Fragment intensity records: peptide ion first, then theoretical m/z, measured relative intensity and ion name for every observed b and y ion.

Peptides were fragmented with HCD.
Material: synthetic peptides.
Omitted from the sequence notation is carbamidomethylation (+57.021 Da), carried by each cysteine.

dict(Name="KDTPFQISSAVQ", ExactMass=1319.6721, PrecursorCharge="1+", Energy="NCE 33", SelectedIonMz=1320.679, ions=[
    (147.076, 60, "y_1"),
    (244.129, 90, "b_2"),
    (246.145, 50, "y_2"),
    (317.182, 40, "y_3"),
    (345.177, 260, "b_3"),
    (404.214, 20, "y_4"),
    (442.230, 30, "b_4"),
    (491.246, 40, "y_5"),
    (589.298, 150, "b_5"),
    (604.330, 30, "y_6"),
    (717.357, 500, "b_6"),
    (732.389, 30, "y_7"),
    (830.441, 999, "b_7"),
    (917.473, 260, "b_8"),
    (976.510, 190, "y_9"),
    (1004.505, 170, "b_9"),
    (1075.542, 500, "b_10"),
    (1077.557, 70, "y_10"),
    (1174.610, 619, "b_11")
])

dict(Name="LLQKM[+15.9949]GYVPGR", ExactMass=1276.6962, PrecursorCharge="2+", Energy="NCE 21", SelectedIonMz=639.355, ions=[
    (329.193, 999, "y_3"),
    (355.234, 200, "b_3"),
    (428.262, 210, "y_4"),
    (462.242, 160, "y_8²⁺"),
    (483.329, 80, "b_4"),
    (526.271, 699, "y_9²⁺"),
    (582.813, 90, "y_10²⁺"),
    (648.346, 280, "y_6"),
    (795.382, 460, "y_7"),
    (850.449, 60, "b_7"),
    (923.477, 320, "y_8"),
    (949.518, 959, "b_8"),
    (1051.535, 70, "y_9")
])

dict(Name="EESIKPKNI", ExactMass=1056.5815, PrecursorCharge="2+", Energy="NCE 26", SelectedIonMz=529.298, ions=[
    (132.102, 80, "y_1"),
    (246.145, 470, "y_2"),
    (259.092, 559, "b_2"),
    (300.197, 20, "y_5²⁺"),
    (346.124, 210, "b_3"),
    (356.739, 20, "y_6²⁺"),
    (374.240, 40, "y_3"),
    (400.255, 589, "y_7²⁺"),
    (406.729, 60, "b_7²⁺"),
    (459.209, 140, "b_4"),
    (463.751, 999, "b_8²⁺"),
    (464.777, 320, "y_8²⁺"),
    (471.293, 959, "y_4"),
    (587.304, 70, "b_5"),
    (599.388, 649, "y_5"),
    (684.356, 20, "b_6"),
    (712.472, 200, "y_6"),
    (799.504, 939, "y_7"),
    (812.451, 360, "b_7"),
    (926.494, 90, "b_8"),
    (928.546, 40, "y_8")
])

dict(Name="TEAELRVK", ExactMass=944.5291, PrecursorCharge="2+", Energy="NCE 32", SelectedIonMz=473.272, ions=[
    (147.113, 40, "y_1"),
    (231.098, 390, "b_2"),
    (246.181, 30, "y_2"),
    (302.135, 60, "b_3"),
    (358.227, 80, "y_6²⁺"),
    (402.282, 50, "y_3"),
    (422.748, 50, "y_7²⁺"),
    (431.177, 20, "b_4"),
    (515.366, 230, "y_4"),
    (644.409, 240, "y_5"),
    (700.362, 30, "b_6"),
    (715.446, 999, "y_6"),
    (844.489, 110, "y_7")
])

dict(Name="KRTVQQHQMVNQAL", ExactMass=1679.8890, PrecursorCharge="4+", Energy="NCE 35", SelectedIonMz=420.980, ions=[
    (132.102, 519, "y_1"),
    (203.139, 90, "y_2"),
    (293.503, 20, "b_7³⁺"),
    (336.190, 440, "b_8³⁺"),
    (371.222, 20, "b_6²⁺"),
    (379.870, 210, "b_9³⁺"),
    (412.893, 50, "b_10³⁺"),
    (439.751, 250, "b_7²⁺"),
    (445.241, 80, "y_4"),
    (450.907, 250, "b_11³⁺"),
    (485.319, 20, "b_4"),
    (493.593, 50, "b_12³⁺"),
    (503.781, 999, "b_8²⁺"),
    (517.272, 30, "b_13³⁺"),
    (569.301, 979, "b_9²⁺"),
    (613.378, 60, "b_5"),
    (618.835, 709, "b_10²⁺"),
    (675.857, 450, "b_11²⁺"),
    (739.886, 80, "b_12²⁺"),
    (741.437, 50, "b_6"),
    (878.495, 60, "b_7")
])

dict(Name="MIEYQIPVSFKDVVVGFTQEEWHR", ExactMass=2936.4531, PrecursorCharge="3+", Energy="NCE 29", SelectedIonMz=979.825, ions=[
    (175.119, 154, "y_1"),
    (245.132, 403, "b_2"),
    (312.178, 77, "y_2"),
    (374.174, 423, "b_3"),
    (498.257, 96, "y_3"),
    (537.238, 135, "b_4"),
    (644.807, 77, "y_10²⁺"),
    (665.296, 307, "b_5"),
    (778.380, 211, "b_6"),
    (865.436, 77, "y_14²⁺"),
    (884.401, 77, "y_6"),
    (982.487, 115, "y_16²⁺"),
    (985.449, 115, "y_7"),
    (1080.547, 999, "y_18²⁺"),
    (1132.517, 115, "y_8"),
    (1137.089, 173, "y_19²⁺"),
    (1189.538, 577, "y_9"),
    (1282.650, 115, "y_21²⁺"),
    (1288.607, 346, "y_10"),
    (1347.172, 96, "y_22²⁺"),
    (1387.675, 77, "y_11"),
    (1601.771, 96, "y_13")
])

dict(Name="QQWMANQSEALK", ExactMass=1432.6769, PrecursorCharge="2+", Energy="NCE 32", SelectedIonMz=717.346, ions=[
    (147.113, 422, "y_1"),
    (257.124, 544, "b_2"),
    (260.197, 244, "y_2"),
    (331.234, 311, "y_3"),
    (443.204, 155, "b_3"),
    (460.277, 155, "y_4"),
    (496.247, 11, "y_9²⁺"),
    (547.309, 322, "y_5"),
    (574.244, 22, "b_4"),
    (589.287, 11, "y_10²⁺"),
    (675.367, 166, "y_6"),
    (789.410, 533, "y_7"),
    (860.447, 999, "y_8"),
    (991.488, 566, "y_9"),
    (1177.567, 522, "y_10")
])

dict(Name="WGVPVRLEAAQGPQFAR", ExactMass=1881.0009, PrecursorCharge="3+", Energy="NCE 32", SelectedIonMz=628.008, ions=[
    (175.119, 30, "y_1"),
    (244.108, 340, "b_2"),
    (309.672, 50, "y_5²⁺"),
    (338.182, 20, "y_6²⁺"),
    (343.176, 60, "b_3"),
    (393.224, 50, "y_3"),
    (521.283, 20, "y_4"),
    (618.336, 70, "y_5"),
    (672.363, 20, "y_12²⁺"),
    (675.357, 180, "y_6"),
    (721.897, 20, "y_13²⁺"),
    (770.423, 999, "y_14²⁺"),
    (803.416, 50, "y_7"),
    (818.933, 120, "b_15²⁺"),
    (819.957, 90, "y_15²⁺"),
    (848.468, 360, "y_16²⁺"),
    (874.453, 20, "y_8"),
    (937.525, 20, "b_8"),
    (945.490, 30, "y_9"),
    (1079.600, 40, "b_10"),
    (1187.617, 10, "y_11")
])

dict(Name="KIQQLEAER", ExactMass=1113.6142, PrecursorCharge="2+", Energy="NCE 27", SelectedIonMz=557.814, ions=[
    (175.119, 160, "y_1"),
    (242.186, 140, "b_2"),
    (304.162, 30, "y_2"),
    (370.245, 70, "b_3"),
    (375.199, 170, "y_3"),
    (437.225, 90, "y_7²⁺"),
    (493.767, 50, "y_8²⁺"),
    (498.303, 30, "b_4"),
    (504.241, 200, "y_4"),
    (611.388, 40, "b_5"),
    (617.325, 260, "y_5"),
    (740.430, 60, "b_6"),
    (745.384, 360, "y_6"),
    (811.467, 20, "b_7"),
    (873.442, 999, "y_7"),
    (940.510, 70, "b_8"),
    (986.527, 490, "y_8")
])

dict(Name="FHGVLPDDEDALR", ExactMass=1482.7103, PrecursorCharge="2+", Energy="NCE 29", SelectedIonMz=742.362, ions=[
    (175.119, 80, "y_1"),
    (285.135, 759, "b_2"),
    (342.156, 340, "b_3"),
    (359.240, 170, "y_3"),
    (441.224, 270, "b_4"),
    (465.712, 20, "y_8²⁺"),
    (474.267, 40, "y_4"),
    (554.309, 250, "b_5"),
    (603.310, 150, "y_5"),
    (668.828, 300, "y_12²⁺"),
    (718.337, 150, "y_6"),
    (833.364, 40, "y_7"),
    (930.416, 909, "y_8"),
    (1043.500, 440, "y_9"),
    (1142.569, 140, "y_10"),
    (1199.590, 999, "y_11")
])

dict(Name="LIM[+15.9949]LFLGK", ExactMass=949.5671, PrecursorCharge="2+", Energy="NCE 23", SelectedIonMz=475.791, ions=[
    (147.113, 20, "y_1"),
    (204.134, 70, "y_2"),
    (227.175, 260, "b_2"),
    (317.218, 50, "y_3"),
    (362.707, 50, "y_6²⁺"),
    (374.211, 120, "b_3"),
    (419.249, 200, "y_7²⁺"),
    (464.287, 70, "y_4"),
    (487.295, 30, "b_4"),
    (577.371, 180, "y_5"),
    (634.363, 30, "b_5"),
    (724.406, 999, "y_6"),
    (747.447, 20, "b_6"),
    (837.490, 130, "y_7")
])

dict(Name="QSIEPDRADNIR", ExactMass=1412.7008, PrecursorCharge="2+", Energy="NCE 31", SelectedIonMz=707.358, ions=[
    (175.119, 599, "y_1"),
    (372.709, 599, "y_6²⁺"),
    (402.246, 999, "y_3"),
    (478.749, 799, "y_8²⁺"),
    (643.328, 200, "y_11²⁺"),
    (1239.596, 200, "b_11")
])

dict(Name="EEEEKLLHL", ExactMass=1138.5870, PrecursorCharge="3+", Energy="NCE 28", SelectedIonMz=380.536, ions=[
    (132.102, 390, "y_1"),
    (248.168, 40, "y_4²⁺"),
    (259.092, 140, "b_2"),
    (269.161, 999, "y_2"),
    (312.216, 270, "y_5²⁺"),
    (376.737, 130, "y_6²⁺"),
    (382.245, 579, "y_3"),
    (441.258, 120, "y_7²⁺"),
    (495.329, 549, "y_4"),
    (505.779, 70, "y_8²⁺"),
    (623.424, 120, "y_5"),
    (752.466, 50, "y_6")
])